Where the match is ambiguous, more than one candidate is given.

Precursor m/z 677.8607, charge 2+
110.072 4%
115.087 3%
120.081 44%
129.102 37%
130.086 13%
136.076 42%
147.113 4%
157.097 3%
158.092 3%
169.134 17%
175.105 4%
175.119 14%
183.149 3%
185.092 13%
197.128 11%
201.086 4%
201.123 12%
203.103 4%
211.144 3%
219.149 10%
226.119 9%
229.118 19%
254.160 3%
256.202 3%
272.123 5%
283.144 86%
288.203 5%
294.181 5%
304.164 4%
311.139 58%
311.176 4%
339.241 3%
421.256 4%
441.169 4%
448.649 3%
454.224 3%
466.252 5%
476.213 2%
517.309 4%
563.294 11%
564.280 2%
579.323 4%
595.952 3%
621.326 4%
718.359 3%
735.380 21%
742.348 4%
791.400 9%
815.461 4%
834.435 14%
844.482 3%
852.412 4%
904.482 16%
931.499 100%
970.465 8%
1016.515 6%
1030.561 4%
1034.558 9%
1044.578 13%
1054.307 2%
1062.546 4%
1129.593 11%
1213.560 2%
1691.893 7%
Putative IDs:
  YFLPVNAEFVR, 99%
PTMs: none | Molecular formula: C66H95N15O16 | Precursor error: -0.9 ppm | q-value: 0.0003 | Precursor neutral mass: 1353.707 Da | Order not shown by the fragments: Y1-F2, A7-E8, F9-V10
Annotated peaks:
110.072 4% "unknown"
115.087 3% "unknown"
120.081 44% "imm(F)"
129.102 37% "unknown"
130.086 13% "unknown"
136.076 42% "imm(Y)"
147.113 4% "unknown"
157.097 3% "unknown"
158.092 3% "y1-NH3"
169.134 17% "int. PV-CO"
175.105 4% "unknown"
175.119 14% "y1"
183.149 3% "int. LP-CO"
185.092 13% "unknown"
197.128 11% "int. PV"
201.086 4% "int. AE"
201.123 12% "unknown"
203.103 4% "unknown"
211.144 3% "int. LP"
219.149 10% "unknown"
226.119 9% "unknown"
229.118 19% "unknown"
254.160 3% "unknown"
256.202 3% "unknown"
272.123 5% "unknown"
283.144 86% "a2"
288.203 5% "unknown"
294.181 5% "unknown"
304.164 4% "unknown"
311.139 58% "b2"
311.176 4% "y5^2"
339.241 3% "unknown"
421.256 4% "y3"
441.169 4% "unknown"
448.649 3% "unknown"
454.224 3% "unknown"
466.252 5% "y8^2"
476.213 2% "unknown"
517.309 4% "unknown"
563.294 11% "unknown"
564.280 2% "unknown"
579.323 4% "unknown"
595.952 3% "unknown"
621.326 4% "y5"
718.359 3% "y6-NH3"
735.380 21% "y6"
742.348 4% "unknown"
791.400 9% "unknown"
815.461 4% "unknown"
834.435 14% "y7"
844.482 3% "unknown"
852.412 4% "unknown"
904.482 16% "unknown"
931.499 100% "y8"
970.465 8% "unknown"
1016.515 6% "unknown"
1030.561 4% "unknown"
1034.558 9% "unknown"
1044.578 13% "y9"
1054.307 2% "unknown"
1062.546 4% "unknown"
1129.593 11% "unknown"
1213.560 2% "unknown"
1691.893 7% "unknown"

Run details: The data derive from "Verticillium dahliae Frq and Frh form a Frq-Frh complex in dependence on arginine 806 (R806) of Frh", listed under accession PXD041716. The sample originates from Verticillium dahliae JR2. Sample details: strain: JR2; material: mycelium; medium: simulated xylem medium; time: 2 days; extract: GFP pull-down eluate. The digestion used trypsin. Source instrument: Q Exactive HF. Note that fragments of known charge are reported as if singly charged.